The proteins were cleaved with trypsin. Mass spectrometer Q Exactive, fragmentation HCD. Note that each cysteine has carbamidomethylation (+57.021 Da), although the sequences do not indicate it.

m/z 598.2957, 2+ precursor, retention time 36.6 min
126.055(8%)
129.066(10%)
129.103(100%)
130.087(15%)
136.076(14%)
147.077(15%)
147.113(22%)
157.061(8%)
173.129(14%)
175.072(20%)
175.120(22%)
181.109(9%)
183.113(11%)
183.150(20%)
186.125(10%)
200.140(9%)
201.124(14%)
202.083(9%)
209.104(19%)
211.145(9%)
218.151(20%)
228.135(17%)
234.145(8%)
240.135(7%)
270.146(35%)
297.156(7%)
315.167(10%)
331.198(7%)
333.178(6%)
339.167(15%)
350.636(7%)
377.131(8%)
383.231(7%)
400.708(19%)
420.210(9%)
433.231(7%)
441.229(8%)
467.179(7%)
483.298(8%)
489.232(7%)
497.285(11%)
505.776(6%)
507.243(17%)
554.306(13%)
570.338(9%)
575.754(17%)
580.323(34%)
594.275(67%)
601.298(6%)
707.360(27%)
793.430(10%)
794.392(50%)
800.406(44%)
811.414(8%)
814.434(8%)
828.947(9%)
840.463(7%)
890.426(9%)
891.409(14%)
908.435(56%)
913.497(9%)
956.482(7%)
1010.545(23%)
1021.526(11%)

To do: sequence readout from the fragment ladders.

At charge 2+, a precursor m/z of 598.2957 gives a neutral mass of 1194.577 Da.

The y ladder begins at 19.018 (water plus a proton) and is read from the C-terminus:
y1 147.113: +128.095 = K
y2 218.151: +71.038 = A
y3 333.178: +115.027 = D
y4 420.210: +87.032 = S
y5 507.243: +87.033 = S
y6 594.275: +87.032 = S
y7 707.360: +113.085 = L/I
y8 794.392: +87.032 = S
y9 908.435: +114.043 = N
y10 1021.526: +113.091 = L/I
End of the y ladder to MH+: 174.06 = possibly S + S

b series | from N-terminus | start H+ (1.007):
b2 175.072: +174.065 = possibly S + S
b(n) 489.232: +314.160 = a mass that would fit K + W

From these steps alone: [174.065 Da]LNSLSSSDAK. Read L as L or I.

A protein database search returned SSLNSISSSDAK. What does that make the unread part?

174.065 Da is SS, whose residues add up to 174.064.
The peptide's calculated mass is 1194.573 Da.

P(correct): 99%
What each peak is: {"129.103": "y1-H2O+", "130.087": "y1-NH3+", "147.077": "a2+", "147.113": "y1+", "157.061": "b2-H2O+", "175.072": "b2+", "200.140": "y2-H2O+", "201.124": "y2-NH3+", "202.083": "int NS", "218.151": "y2+", "228.135": "int LN", "270.146": "b3-H2O+", "315.167": "y3-H2O+", "333.178": "y3+", "377.131": "int SSSD", "420.210": "y4+", "489.232": "b5+", "507.243": "y5+", "594.275": "y6+", "707.360": "y7+", "794.392": "y8+", "890.426": "y9-H2O+", "891.409": "y9-NH3+", "908.435": "y9+", "1021.526": "y10+"}